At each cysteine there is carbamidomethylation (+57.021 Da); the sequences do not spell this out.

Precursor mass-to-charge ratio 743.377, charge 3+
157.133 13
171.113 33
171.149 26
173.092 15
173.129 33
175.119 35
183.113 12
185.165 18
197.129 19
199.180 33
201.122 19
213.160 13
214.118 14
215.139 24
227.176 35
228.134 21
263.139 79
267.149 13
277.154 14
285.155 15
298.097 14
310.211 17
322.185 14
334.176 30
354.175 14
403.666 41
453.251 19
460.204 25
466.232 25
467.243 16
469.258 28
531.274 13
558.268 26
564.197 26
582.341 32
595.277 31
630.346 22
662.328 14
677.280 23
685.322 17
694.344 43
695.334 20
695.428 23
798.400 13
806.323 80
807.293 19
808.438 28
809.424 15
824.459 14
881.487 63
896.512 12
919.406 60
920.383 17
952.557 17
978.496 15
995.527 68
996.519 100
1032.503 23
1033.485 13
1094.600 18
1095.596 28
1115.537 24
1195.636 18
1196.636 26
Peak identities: 175.119: y1, 322.185: y2, 469.258: y3, 582.341: y4, 695.428: y5, 824.459: y6, 881.487: y7, 996.519: y8, 1095.596: y9, 1196.636: y10, 298.097: b2, 564.197: b4, 677.280: b5, 806.323: b6, 403.666: b6 2+, 919.406: b7, 460.204: b7 2+, 1032.503: b8, 978.496: y8-H2O, 1115.537: b9-H2O, 558.268: b9-H2O 2+, 173.129: int TV-CO, 183.113: int TV-H2O, 197.129: int LT-H2O, 199.180: int IL-CO, 201.122: int TV, 215.139: int LT, 227.176: int IL
Match: CHEHIEILTVN[+0.9840]GELLFFR, probability 85% or CHEHIEILTVNGELLFFR picked at isotope +1, probability 5%
Deamidation and a 13C precursor both add about 1 Da.
Modified residues: deamidation on N11
Monoisotopic mass: 2227.1096 Da
Matched intensity: 53%
Bond coverage: 15 of 17
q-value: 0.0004
Protein's organism: Taeniopygia guttata
Stretches of unproven order: C1-H2, E3-H4

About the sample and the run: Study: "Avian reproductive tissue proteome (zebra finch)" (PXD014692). The sample originates from Taeniopygia guttata. Recorded for this sample: run type: fraction series; extract: RIPA buffer protein extract, SDS-PAGE in-gel tryptic digest. The protease used was trypsin. Fragment spectra were generated by HCD and measured on Q Exactive.